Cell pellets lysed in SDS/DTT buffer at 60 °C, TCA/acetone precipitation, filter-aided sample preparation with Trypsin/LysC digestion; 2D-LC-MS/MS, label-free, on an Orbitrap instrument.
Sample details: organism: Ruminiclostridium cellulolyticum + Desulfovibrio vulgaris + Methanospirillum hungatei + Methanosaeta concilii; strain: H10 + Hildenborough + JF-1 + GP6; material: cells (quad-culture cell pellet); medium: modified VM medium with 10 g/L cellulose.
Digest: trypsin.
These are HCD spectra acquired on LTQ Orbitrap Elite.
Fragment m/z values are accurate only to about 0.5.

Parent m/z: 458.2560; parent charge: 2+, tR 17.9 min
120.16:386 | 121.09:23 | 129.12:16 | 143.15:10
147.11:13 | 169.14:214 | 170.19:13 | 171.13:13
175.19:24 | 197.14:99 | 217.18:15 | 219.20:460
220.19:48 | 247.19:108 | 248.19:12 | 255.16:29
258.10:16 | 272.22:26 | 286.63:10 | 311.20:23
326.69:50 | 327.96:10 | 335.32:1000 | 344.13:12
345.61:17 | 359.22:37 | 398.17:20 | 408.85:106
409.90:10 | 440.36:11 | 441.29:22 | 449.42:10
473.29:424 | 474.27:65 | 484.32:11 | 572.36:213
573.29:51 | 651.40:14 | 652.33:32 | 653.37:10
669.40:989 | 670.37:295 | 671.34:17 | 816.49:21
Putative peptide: VFPVNSPR (very strong)
Modifications: none | Mass error: +0.1 ppm | Bond coverage: 7 of 7 | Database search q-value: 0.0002 | Species: Ruminiclostridium cellulolyticum | Precursor neutral mass: 914.497 Da | Stretches of unproven order: none
Labelled peaks:
y6(2+) 335.32
y6 669.40
a2 219.20
y4 473.29
imm(F) 120.16
y6 M+1 670.37
y5 572.36
b2 247.19
y7(2+) 408.85
y4 M+1 474.27
y5 M+1 573.29
y3 359.22
y6-17 652.33
y2-17 255.16
y2 272.22
y1 175.19
y7 816.49
y6-17 M+1 653.37